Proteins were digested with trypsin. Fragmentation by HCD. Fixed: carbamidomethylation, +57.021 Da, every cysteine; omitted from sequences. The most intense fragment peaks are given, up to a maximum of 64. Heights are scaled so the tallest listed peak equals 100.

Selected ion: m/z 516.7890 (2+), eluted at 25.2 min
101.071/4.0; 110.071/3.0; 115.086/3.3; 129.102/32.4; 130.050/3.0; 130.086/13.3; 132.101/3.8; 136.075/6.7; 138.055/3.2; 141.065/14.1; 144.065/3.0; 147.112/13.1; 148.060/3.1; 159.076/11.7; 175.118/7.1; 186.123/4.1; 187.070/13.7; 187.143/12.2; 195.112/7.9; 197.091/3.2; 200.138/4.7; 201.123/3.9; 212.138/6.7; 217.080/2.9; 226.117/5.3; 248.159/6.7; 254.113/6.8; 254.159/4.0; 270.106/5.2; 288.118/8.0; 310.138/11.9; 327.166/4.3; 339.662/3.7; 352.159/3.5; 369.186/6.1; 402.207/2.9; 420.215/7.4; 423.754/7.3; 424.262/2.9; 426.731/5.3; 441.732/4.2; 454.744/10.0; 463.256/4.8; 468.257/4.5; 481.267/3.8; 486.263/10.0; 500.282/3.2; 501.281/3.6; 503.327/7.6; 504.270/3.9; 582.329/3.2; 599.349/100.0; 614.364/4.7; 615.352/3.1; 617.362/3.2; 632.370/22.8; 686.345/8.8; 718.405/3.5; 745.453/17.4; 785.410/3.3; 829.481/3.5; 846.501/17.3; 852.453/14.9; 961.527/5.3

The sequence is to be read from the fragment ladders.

The precursor at m/z 516.7890 with charge 2+ has a neutral mass of 1031.563 Da.

y-ion ladder, read starting at the C-terminus, from H2O plus a proton (19.018):
y1 147.112: +128.094 = K
y2 248.159: +101.047 = T
y4 503.327: +255.168 = tentatively R + V, order unknown
y5 632.370: +129.043 = E
y6 745.453: +113.083 = L/I
y7 846.501: +101.048 = T
y8 961.527: +115.026 = D
From: last y ion; to: whole peptide (MH+); difference: 71.04 = A

Reading the b ions from the N-terminus, with a proton (1.007) as the start:
b? 187.070: +186.063 = tentatively W, or A + D, or E + G, order unknown
b? 288.118: +101.048 = T
b? 686.345: +398.227 = an unread stretch
b? 785.410: +99.065 = V
From the end of the b ladder to the whole peptide (MH+, less water): 229.15 = tentatively K + T, order unknown

Joining the ladders at b 686.345 and y 503.327: 156.09 = R

The matched peptide is ADTLERVTK, calculated mass 1031.561 Da. The masses do not tell L from I, so that choice is not read from the ladders.

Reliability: almost certain
Fragment matches:
mz,ion
147.112,y1
248.159,y2
503.327,y4
632.370,y5
745.453,y6
846.501,y7
423.754,y7++
961.527,y8
481.267,y8++
187.070,b2
288.118,b3
686.345,b6
785.410,b7
129.102,y1-H2O
130.086,y1-NH3
614.364,y5-H2O
829.481,y7-NH3
270.106,b3-H2O
159.076,a2
486.263,internal ERVT
500.282,internal TLER